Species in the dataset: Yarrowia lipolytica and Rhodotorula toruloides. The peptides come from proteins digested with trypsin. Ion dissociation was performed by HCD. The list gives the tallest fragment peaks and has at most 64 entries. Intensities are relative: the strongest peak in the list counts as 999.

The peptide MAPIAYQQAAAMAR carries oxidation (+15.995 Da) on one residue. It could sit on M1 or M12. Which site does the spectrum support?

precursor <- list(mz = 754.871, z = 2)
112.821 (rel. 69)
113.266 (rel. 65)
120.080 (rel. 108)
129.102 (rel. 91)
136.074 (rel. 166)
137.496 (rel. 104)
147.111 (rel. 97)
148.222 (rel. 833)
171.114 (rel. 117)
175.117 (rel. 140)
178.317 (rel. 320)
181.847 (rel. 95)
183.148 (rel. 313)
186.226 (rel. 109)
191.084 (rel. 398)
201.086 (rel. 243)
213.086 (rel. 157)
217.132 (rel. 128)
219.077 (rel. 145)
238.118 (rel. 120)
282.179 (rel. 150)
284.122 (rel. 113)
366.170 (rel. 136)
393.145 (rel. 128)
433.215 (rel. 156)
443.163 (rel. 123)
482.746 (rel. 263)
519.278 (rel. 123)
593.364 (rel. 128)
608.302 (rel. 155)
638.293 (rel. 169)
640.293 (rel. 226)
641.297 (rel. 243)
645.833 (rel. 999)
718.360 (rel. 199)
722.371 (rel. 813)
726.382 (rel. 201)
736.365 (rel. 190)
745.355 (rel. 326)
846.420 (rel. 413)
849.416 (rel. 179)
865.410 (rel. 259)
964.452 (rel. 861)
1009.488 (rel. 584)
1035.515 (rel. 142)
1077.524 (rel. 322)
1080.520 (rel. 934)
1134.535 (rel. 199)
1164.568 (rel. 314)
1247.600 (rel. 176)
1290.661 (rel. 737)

The site is M1, and the peptide is written M(ox)APIAYQQAAAMAR. The evidence from y12(2+) at 645.833, y10 at 1080.520 and y12 at 1290.661 fits M1 and not M12.

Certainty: almost certain, 99%
Annotation:
y12(2+) 645.833
y10 1080.520
y12 1290.661
y9 1009.488
y8 846.420
a2 191.084
y7 718.360
immonium Y 136.074
API internal 282.179
b2 219.077
y1 175.117
y5 519.278